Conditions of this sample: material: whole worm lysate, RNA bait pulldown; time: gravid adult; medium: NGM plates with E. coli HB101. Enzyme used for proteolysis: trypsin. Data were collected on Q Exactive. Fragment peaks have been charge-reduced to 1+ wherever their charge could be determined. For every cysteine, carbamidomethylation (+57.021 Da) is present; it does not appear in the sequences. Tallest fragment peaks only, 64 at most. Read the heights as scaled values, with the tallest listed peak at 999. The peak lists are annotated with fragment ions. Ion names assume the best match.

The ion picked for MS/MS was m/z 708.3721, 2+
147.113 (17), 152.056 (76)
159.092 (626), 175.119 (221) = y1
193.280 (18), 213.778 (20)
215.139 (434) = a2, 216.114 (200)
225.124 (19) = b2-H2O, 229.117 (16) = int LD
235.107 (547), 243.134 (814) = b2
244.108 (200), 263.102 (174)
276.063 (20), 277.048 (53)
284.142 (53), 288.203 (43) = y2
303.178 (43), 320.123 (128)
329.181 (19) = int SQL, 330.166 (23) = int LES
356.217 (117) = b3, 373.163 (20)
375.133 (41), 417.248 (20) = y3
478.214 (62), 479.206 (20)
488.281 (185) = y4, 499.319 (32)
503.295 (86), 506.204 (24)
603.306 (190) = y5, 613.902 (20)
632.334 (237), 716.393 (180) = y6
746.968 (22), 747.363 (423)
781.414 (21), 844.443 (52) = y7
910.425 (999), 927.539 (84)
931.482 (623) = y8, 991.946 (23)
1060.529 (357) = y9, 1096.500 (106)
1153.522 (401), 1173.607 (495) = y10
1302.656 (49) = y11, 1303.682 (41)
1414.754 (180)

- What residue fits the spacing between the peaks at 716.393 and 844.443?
  The match is glutamine (Q): gap 128.050, residue mass 128.059.

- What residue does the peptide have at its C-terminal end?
  Arginine (R).

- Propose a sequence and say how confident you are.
  #1 IELESQLDAELR, probability 0.99

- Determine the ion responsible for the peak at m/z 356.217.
  It is b3 at m/z 356.217: the first 3 residues (IEL), charge 1+.

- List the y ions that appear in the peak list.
  y1, y2, y3, y4, y5, y6, y7, y8, y9, y10 and y11.